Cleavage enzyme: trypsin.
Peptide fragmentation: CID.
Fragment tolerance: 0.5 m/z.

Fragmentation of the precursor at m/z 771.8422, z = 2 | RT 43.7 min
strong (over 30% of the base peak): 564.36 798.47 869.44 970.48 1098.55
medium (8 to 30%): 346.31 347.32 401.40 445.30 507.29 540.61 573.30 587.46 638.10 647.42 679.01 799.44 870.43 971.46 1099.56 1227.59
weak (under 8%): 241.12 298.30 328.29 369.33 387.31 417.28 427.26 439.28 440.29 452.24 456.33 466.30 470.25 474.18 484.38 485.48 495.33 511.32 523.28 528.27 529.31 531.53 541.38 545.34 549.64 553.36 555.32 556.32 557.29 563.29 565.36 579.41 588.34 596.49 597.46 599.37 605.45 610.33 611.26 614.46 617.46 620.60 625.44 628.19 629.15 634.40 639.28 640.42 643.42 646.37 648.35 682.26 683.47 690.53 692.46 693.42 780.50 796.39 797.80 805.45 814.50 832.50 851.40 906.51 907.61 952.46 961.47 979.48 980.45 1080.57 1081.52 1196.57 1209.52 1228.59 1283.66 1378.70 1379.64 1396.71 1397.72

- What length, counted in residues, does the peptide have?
  Peptide length = 14 residues.

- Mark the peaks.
  347.32,y3+
417.28,a4+
427.26,b4-H2O+
445.30,b4+
507.29,y4+
545.34,a5+
555.32,b5-H2O+
564.36,y5+
565.36,y5+ M+1
573.30,b5+
646.37,a6+
679.01,y12++
798.47,y7+
799.44,y7+ M+1
814.50,b8-H2O+
832.50,b8+
851.40,y8-H2O+
869.44,y8+
870.43,y8+ M+1
952.46,y9-H2O+
961.47,b9-H2O+
970.48,y9+
971.46,y9+ M+1
979.48,b9+
980.45,b9+ M+1
1080.57,y10-H2O+
1081.52,y10-NH3+
1098.55,y10+
1099.56,y10+ M+1
1196.57,b11+
1209.52,y11-H2O+
1227.59,y11+
1228.59,y11+ M+1
1283.66,b12+
1378.70,b13-H2O+
1396.71,b13+

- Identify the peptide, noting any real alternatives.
  VSEEQTASM[+15.9949]GC[+57.0215]SIK
How sure: 99%
Could also be: nothing close

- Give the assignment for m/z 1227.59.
  Peak m/z 1227.59 -> y11+: the last 11 residues (EQTASMGCSIK), charge 1+.

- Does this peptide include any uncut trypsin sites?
  No missed cleavages.

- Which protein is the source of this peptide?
  Thioredoxin family protein (B9G79_05495, A0A1Z3N6F7, Bdellovibrio bacteriovorus), residues 168 to 181; number of other genes with the same peptide: 2.

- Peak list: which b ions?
  b4, b5, b8, b9, b11, b12 and b13.